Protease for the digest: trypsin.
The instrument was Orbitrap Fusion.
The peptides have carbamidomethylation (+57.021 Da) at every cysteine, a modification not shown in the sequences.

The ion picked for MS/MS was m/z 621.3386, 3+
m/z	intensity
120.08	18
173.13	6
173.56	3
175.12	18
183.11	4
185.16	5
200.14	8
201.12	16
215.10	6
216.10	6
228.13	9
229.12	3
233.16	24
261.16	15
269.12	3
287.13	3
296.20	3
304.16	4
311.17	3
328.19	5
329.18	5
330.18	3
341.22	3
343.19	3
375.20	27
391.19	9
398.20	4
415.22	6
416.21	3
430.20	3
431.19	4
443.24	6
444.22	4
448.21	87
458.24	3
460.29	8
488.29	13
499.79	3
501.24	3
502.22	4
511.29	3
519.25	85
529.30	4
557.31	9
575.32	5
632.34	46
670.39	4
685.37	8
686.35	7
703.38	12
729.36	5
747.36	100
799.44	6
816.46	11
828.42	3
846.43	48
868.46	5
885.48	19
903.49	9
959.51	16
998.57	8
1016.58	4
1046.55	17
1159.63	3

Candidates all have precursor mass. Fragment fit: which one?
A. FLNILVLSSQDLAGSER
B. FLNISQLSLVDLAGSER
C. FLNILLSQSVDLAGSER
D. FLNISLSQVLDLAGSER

Select B (FLNISQLSLVDLAGSER). Ion matches (b and y): 10 for A, 19 for B, 12 for C and 13 for D.

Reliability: 99%
Ions assigned: imm F = 120.08; IS-CO internal = 173.13; y1 = 175.12; IS-H2O internal = 183.11; LN-CO internal = 200.14; IS internal = 201.12; VD internal = 215.10; y4-NH3^2 = 216.10; LN internal = 228.13; DL internal = 229.12; a2 = 233.16; b2 = 261.16; y2-NH3 = 287.13; y2 = 304.16; ISQ-H2O internal = 311.17; LVD internal = 328.19; ISQ internal = 329.18; LNI internal = 341.22; b3 = 375.20; y3 = 391.19; SLVD internal = 415.22; SQLS internal = 416.21; y4-H2O = 430.20; y4-NH3 = 431.19; y4 = 448.21; a4 = 460.29; b4 = 488.29; y5-H2O = 501.24; y5-NH3 = 502.22; y5 = 519.25; b5-H2O = 557.31; b5 = 575.32; y6 = 632.34; b6-H2O = 685.37; b6-NH3 = 686.35; b6 = 703.38; y7-H2O = 729.36; y7 = 747.36; b7-NH3 = 799.44; b7 = 816.46; y8-H2O = 828.42; y8 = 846.43; b8-H2O = 885.48; b8 = 903.49; y9 = 959.51; b9-H2O = 998.57; b9 = 1016.58; y10 = 1046.55; y11 = 1159.63